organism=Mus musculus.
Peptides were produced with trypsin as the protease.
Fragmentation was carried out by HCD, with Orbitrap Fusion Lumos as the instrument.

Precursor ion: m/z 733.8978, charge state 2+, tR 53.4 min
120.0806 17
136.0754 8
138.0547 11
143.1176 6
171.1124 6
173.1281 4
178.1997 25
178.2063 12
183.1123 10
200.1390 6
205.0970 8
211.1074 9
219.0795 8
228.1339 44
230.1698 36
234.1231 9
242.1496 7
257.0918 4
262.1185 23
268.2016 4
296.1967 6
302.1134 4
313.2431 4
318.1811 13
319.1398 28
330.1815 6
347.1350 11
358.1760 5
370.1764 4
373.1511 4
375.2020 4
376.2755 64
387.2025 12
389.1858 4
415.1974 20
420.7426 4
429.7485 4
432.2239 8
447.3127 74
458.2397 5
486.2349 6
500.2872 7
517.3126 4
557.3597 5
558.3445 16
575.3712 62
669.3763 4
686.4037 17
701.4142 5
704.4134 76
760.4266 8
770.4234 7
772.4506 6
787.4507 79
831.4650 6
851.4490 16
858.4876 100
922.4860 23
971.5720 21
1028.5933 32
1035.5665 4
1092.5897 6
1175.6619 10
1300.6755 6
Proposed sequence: LNFGLAM[+15.9949]EQAK[+229.1629] (99%)
Mods: oxidation on M7 and a TMT 6/10/11-plex tag on K11
Elemental formula: C62[13C]4H108N15[15N]O19S
Monoisotopic mass: 1465.7802 Da
Precursor mass error: +0.6 ppm
Explained intensity: 81%
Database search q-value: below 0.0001
Taxon: Mus musculus
Stretches of unproven order: L1-N2
Peak assignments:
* 376.2755 = y1
* 447.3127 = y2
* 575.3712 = y3
* 704.4134 = y4
* 851.4490 = y5
* 922.4860 = y6
* 1035.5665 = y7
* 1092.5897 = y8
* 228.1339 = b2
* 375.2020 = b3
* 432.2239 = b4
* 557.3597 = y3-H2O
* 558.3445 = y3-NH3
* 686.4037 = y4-H2O
* 787.4507 = y5-CH4SO
* 858.4876 = y6-CH4SO
* 971.5720 = y7-CH4SO
* 1028.5933 = y8-CH4SO
* 1175.6619 = y9-CH4SO
* 211.1074 = b2-NH3
* 358.1760 = b3-NH3
* 415.1974 = b4-NH3
* 200.1390 = a2
* 143.1176 = internal GL-CO
* 171.1124 = internal GL
* 205.0970 = internal FG
* 219.0795 = internal AM[+15.9949]
* 234.1231 = internal NF-CO
* 242.1496 = internal GLA
* 262.1185 = internal NF
* 318.1811 = internal FGL
* 319.1398 = internal NFG
* 389.1858 = internal GLAM[+15.9949]
* 120.0806 = imm(F)
* 230.1698 = whole tag